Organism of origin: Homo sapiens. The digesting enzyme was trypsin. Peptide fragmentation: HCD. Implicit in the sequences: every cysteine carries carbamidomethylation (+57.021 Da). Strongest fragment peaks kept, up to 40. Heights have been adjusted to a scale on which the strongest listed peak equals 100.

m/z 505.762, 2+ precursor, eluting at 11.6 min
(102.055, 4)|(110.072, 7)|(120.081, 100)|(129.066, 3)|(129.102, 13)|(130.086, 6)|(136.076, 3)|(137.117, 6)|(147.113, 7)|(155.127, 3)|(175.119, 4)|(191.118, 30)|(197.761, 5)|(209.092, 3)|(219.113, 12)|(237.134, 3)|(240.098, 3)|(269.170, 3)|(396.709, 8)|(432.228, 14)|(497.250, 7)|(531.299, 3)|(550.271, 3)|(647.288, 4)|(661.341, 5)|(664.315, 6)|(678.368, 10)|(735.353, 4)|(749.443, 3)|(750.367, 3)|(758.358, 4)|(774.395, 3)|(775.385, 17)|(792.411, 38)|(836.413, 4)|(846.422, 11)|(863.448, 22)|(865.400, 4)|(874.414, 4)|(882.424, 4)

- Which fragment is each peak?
  147.11 y1
531.30 y4
678.37 y5
792.41 y6
396.71 y6²⁺
863.45 y7
432.23 y7²⁺
219.11 b2
750.37 b6
129.10 y1-H2O
130.09 y1-NH3
661.34 y5-NH3
775.39 y6-NH3
846.42 y7-NH3
191.12 a2
497.25 parent-NH3²⁺
120.08 imm. F

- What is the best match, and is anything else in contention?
  FANFRNNK (99%)

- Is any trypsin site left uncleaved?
  1: after R5.

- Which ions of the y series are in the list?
  y1, y4, y5, y6 and y7.

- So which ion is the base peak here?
  m/z 120.081 is imm. F: the immonium ion of phenylalanine.